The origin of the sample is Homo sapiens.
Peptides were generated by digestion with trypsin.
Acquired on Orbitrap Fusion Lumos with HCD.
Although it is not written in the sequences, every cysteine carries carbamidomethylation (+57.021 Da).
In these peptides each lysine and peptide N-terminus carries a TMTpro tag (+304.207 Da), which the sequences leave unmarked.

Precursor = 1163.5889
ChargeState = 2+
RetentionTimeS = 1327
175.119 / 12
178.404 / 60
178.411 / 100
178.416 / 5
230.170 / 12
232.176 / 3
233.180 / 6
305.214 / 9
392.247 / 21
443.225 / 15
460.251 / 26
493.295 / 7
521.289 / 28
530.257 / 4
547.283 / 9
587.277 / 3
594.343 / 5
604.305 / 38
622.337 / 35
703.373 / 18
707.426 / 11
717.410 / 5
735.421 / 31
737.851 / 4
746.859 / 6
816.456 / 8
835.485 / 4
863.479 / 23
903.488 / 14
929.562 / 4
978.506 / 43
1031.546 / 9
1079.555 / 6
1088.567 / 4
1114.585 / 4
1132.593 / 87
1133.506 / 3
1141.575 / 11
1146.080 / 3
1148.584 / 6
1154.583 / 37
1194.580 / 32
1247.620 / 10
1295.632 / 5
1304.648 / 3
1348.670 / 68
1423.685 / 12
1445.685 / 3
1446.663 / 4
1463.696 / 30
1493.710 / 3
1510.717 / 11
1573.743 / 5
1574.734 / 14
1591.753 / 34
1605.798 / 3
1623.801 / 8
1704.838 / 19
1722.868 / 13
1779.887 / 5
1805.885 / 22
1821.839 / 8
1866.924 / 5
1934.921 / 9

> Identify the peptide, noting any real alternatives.
1. SETIQDTDTQSLVGSPSTR (0.99)

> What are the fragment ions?
ion	m/z
y1 +R	175.119
y4 +PST	460.251
y5 +S	547.283
y6 +G	604.305
y7 +V	703.373
y8 +L	816.456
y9 +S	903.488
y10 +Q	1031.546
y11 +T	1132.593
y12 +D	1247.620
y13 +T	1348.670
y14 +D	1463.696
y15 +Q	1591.753
y16 +I	1704.838
y17 +T	1805.885
y18 +E	1934.921
b1 +S	392.247
b2 +E	521.289
b3 +T	622.337
b4 +I	735.421
b5 +Q	863.479
b6 +D	978.506
b7 +T	1079.555
b8 +D	1194.580
b9 +T	1295.632
b10 +Q	1423.685
b11 +S	1510.717
b12 +L	1623.801
b13 +V	1722.868
b14 +G	1779.887
b15 +S	1866.924
y4-NH3	443.225
y5-NH3	530.257
y6-NH3	587.277
y11-H2O	1114.585
y14-H2O	1445.685
y14-NH3	1446.663
y15-H2O	1573.743
y15-NH3	1574.734
b4-H2O	717.410
b12-H2O	1605.798
a2	493.295
a3	594.343
a4	707.426
a5	835.485
p-H2O²⁺	1154.583
cleaved tag	305.214

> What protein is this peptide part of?
Rho guanine nucleotide exchange factor 12 (ARHGEF12, Q9NZN5), residues 327 to 345.

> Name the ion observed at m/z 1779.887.
The peak at m/z 1779.887 is the ion b14, which here means the first 14 residues (SETIQDTDTQSLVG), charge 1+.